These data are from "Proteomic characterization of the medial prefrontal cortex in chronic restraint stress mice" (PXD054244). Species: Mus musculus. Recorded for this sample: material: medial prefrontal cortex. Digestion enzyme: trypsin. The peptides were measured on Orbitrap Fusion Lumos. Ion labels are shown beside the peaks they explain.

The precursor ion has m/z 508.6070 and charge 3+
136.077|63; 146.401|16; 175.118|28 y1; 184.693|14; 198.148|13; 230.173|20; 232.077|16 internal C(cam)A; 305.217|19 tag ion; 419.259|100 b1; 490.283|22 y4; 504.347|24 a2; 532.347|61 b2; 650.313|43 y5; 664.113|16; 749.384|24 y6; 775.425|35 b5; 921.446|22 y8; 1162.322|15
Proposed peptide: (tmtpro)-NLAGDVC(cam)AIMR (prob. 0.99)
Mods: a TMTpro tag on the N-terminus and carbamidomethylation on C7
Molecular formula: C57[13C]7H111N17[15N]2O19S2
Calculated monoisotopic mass: 1522.7921 Da
Precursor error: +4.7 ppm
Backbone bonds with an ion: 7 of 10
Source protein: SWI/SNF complex subunit SMARCC2 (Smarcc2, Q6PDG5)
Position in protein: 489-499
Residues the ladder does not order: G4-D5, A8-M10